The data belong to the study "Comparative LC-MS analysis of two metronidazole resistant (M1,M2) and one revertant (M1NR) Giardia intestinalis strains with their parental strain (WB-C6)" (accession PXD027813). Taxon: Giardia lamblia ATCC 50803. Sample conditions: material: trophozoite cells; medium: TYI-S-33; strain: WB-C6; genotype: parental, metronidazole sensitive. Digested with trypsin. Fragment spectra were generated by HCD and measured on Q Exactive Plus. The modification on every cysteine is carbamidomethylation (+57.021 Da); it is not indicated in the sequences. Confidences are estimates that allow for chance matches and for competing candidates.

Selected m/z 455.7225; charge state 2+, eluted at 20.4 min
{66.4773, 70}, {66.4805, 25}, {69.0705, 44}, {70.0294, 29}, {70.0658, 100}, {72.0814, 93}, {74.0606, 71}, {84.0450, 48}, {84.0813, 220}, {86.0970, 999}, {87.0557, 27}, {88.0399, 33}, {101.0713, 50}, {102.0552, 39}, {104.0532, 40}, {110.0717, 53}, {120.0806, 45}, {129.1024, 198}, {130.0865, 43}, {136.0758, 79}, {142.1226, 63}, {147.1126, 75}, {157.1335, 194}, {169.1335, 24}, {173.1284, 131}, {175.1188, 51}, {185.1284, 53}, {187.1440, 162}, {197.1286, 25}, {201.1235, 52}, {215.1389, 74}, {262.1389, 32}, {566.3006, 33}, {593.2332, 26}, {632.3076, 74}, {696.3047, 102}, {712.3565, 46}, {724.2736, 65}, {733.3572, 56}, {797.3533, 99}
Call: ITGMM[+15.9949]VDK - 55% or ITGM[+15.9949]MVDK - 40%
Precursor neutral mass: 909.430 Da
Fragment assignments, assuming the first:
imm. V 72.0814
imm. T 74.0606
imm. K-NH3 84.0813
imm. L/I 86.0970
imm. D 88.0399
imm. M 104.0532
y(1)-H2O 129.1024
y(1)-NH3 130.0865
y(1) 147.1126
a(2) 187.1440
b(2)-H2O 197.1286
b(2) 215.1389
y(2) 262.1389
y(6)-CH4SO 632.3076
y(6) 696.3047
y(7)-CH4SO 733.3572
y(7) 797.3533